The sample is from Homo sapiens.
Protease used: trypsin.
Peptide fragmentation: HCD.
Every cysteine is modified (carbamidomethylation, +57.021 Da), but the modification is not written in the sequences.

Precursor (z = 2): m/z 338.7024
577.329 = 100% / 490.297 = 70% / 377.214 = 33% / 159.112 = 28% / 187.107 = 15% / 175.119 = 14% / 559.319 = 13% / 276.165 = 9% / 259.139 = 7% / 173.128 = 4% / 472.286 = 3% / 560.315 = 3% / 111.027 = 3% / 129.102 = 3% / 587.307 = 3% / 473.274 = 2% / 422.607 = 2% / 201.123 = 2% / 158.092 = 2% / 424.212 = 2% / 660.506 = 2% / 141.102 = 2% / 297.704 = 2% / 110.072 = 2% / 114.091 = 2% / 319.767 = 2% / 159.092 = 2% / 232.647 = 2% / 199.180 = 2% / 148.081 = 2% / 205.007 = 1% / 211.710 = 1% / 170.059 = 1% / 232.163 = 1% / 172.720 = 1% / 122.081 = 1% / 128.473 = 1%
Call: VSLTTR
Reliability: firm, 99%
Intensity explained: 87%
Observed mass: 675.390 Da
Annotation: 158.09 [y1-NH3], 159.11 [a2], 173.13 [int SL-CO], 175.12 [y1], 187.11 [b2], 201.12 [int SL], 259.14 [y2-NH3], 276.17 [y2], 377.21 [y3], 472.29 [y4-H2O], 473.27 [y4-NH3], 490.30 [y4], 559.32 [y5-H2O], 577.33 [y5]